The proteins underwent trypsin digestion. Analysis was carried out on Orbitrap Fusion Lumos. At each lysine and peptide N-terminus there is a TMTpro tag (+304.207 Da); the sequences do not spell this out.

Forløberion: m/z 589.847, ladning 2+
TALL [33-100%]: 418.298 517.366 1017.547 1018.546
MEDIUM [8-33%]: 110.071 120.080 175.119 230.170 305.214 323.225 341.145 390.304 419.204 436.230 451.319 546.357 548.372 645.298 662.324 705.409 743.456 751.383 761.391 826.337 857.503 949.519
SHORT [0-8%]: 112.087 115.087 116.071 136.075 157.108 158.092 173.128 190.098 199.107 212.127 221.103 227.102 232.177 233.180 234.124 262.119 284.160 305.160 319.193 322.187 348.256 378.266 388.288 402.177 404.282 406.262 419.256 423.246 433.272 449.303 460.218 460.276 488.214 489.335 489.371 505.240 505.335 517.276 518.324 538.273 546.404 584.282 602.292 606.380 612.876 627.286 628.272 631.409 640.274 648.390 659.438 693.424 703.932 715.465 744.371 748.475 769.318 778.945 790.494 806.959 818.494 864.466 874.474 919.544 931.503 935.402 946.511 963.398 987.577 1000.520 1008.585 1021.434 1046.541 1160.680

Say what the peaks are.
m/z 175.119: y1
m/z 322.187: y2
m/z 436.230: y3
m/z 662.324: y5
m/z 761.391: y6
m/z 418.298: b1
m/z 517.366: b2
m/z 743.456: b4
m/z 857.503: b5
m/z 157.108: y1-18
m/z 158.092: y1-17
m/z 305.160: y2-17
m/z 419.204: y3-17
m/z 645.298: y5-17
m/z 744.371: y6-17
m/z 390.304: a1
m/z 489.371: a2
m/z 715.465: a4
m/z 341.145: int(PEN)
m/z 488.214: int(PENF)
m/z 112.087: immonium R-17
m/z 120.080: immonium F
m/z 305.214: cleaved tag

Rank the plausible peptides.
LVPENFR
Assignment confidence: secure, 98%

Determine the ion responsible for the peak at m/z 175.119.
m/z: 175.119 | Ion: y1 | Description: the last residue (R), charge 1+

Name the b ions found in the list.
b1, b2, b4 and b5.

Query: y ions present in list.
y1, y2, y3, y5 and y6.